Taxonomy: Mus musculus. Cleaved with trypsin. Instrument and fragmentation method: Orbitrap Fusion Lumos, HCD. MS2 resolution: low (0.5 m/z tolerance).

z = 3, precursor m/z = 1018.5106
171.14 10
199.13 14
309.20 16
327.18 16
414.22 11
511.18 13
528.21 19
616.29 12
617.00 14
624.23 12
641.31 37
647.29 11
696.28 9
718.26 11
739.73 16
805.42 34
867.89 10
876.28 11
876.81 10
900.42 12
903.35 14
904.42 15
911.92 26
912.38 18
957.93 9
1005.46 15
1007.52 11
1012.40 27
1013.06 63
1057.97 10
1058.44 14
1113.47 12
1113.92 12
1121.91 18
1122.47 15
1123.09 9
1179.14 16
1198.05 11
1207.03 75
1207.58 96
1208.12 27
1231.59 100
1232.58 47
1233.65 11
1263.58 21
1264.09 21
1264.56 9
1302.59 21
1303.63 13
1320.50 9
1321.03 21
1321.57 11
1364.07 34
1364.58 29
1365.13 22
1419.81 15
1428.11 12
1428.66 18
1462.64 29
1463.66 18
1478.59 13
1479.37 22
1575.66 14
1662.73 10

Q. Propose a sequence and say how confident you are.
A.
#1 PTQSNIGIQTVDHSLC[+57.0215]APETVSAATQTVK (99%)

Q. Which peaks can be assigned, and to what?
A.
mz,ion
171.14,a2
199.13,b2
309.20,b3-18
327.18,b3
414.22,b4
511.18,b5-17
528.21,b5
616.29,y12^2
624.23,b6-17
641.31,b6
647.29,y6
696.28,b13^2
718.26,y7
739.73,b14^2
805.42,y8
867.89,b16-17^2 or b16-18^2
876.28,b16^2
900.42,y17^2
904.42,y9
911.92,b17^2
957.93,y18^2
1005.46,y10
1007.52,y19^2
1058.44,y20^2
1121.91,y21^2
1198.05,y23-18^2
1207.58,y23^2
1231.59,y12
1232.58,y12 13C
1264.09,y24^2
1302.59,y13
1303.63,y13 13C
1321.03,y25^2
1364.07,y26^2
1428.66,y27^2
1462.64,y14
1463.66,y14 13C
1478.59,b14 or y28^2
1575.66,y15
1662.73,y16

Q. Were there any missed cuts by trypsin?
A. None present.